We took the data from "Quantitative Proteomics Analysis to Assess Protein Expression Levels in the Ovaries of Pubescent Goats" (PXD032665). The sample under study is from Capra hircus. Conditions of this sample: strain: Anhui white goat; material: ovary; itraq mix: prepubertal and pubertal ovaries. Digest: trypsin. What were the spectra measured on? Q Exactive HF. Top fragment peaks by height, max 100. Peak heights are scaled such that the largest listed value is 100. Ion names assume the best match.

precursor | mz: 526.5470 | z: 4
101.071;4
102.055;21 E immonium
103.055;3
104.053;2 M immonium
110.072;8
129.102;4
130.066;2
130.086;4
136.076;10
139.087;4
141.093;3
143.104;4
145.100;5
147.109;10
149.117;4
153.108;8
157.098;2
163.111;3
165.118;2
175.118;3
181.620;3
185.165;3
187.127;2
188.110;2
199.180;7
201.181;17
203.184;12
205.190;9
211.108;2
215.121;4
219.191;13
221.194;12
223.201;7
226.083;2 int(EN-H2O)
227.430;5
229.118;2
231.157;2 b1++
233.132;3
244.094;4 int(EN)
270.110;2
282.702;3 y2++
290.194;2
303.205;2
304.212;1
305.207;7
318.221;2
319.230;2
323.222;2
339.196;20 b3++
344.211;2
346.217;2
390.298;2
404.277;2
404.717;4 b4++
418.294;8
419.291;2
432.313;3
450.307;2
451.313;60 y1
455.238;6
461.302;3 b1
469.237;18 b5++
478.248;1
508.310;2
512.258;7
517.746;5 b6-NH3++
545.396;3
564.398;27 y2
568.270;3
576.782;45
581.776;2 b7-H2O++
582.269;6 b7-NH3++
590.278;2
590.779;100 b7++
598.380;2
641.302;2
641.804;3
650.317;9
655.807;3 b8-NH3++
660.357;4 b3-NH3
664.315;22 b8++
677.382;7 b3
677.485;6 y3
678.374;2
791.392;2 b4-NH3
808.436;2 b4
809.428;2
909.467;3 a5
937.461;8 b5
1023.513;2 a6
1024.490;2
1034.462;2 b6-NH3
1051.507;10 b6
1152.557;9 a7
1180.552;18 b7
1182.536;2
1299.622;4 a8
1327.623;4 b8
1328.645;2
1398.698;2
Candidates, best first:
* [iTRAQ8plex]-RTDMENEFVIIK[iTRAQ8plex] (confidence 99%)
Elemental formula: C79[13C]14H155N23[15N]2O27S
Theoretical neutral mass: 2102.1655 Da
Matched intensity: 54%
Stretches of unproven order: T2-D3